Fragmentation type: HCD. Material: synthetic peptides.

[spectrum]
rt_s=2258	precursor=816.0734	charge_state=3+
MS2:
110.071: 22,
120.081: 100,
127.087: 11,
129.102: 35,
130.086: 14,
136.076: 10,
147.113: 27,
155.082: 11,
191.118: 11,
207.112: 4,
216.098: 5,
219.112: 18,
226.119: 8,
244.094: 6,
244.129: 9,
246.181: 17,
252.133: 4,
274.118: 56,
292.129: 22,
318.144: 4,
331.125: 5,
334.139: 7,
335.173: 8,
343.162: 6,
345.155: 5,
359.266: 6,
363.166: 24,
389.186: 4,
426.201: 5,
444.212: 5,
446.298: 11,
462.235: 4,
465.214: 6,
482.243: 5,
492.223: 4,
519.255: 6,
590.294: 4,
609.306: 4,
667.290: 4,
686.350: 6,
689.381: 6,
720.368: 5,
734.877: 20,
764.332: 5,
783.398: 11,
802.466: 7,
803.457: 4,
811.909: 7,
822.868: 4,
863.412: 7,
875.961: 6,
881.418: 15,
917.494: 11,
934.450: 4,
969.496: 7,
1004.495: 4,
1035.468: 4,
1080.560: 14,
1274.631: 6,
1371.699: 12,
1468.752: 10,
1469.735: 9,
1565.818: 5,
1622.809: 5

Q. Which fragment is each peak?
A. 147.113 = y1 +K; 246.181 = y2 +V; 359.266 = y3 +L; 446.298 = y4 +S; 689.381 = y6 +NE; 802.466 = y7 +I; 917.494 = y8 +D; 1080.560 = y9 +Y; 609.306 = y10 2+ +H; 1274.631 = y11 +G; 1371.699 = y12 +P; 686.350 = y12 2+; 1468.752 = y13 +P; 734.877 = y13 2+; 783.398 = y14 2+ +P; 1622.809 = y15 +G; 811.909 = y15 2+; 875.961 = y16 2+ +K; 292.129 = b3 +GSF; 363.166 = b4 +A; 881.418 = b9; 822.868 = b16 2+; 129.102 = y1-H2O; 130.086 = y1-NH3; 274.118 = b3-H2O; 345.155 = b4-H2O; 492.223 = b5-H2O; 863.412 = b9-H2O; 1035.468 = b20-H2O 2+; 335.173 = a4; 127.087 = internal GP-CO; 155.082 = internal GP; 191.118 = internal FA-CO; 216.098 = internal NE-CO; 219.112 = internal FA; 244.094 = internal NE; 244.129 = internal DK; 252.133 = internal GPP; 331.125 = internal NES; 334.139 = internal FAD; 343.162 = internal DIN; 444.212 = internal INES; 462.235 = internal FADK; 110.071 = Imm-H; 120.081 = Imm-F; 136.076 = Imm-Y

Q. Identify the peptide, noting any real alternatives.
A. GSFAFADKGPPPGHYDINESLVK (very high)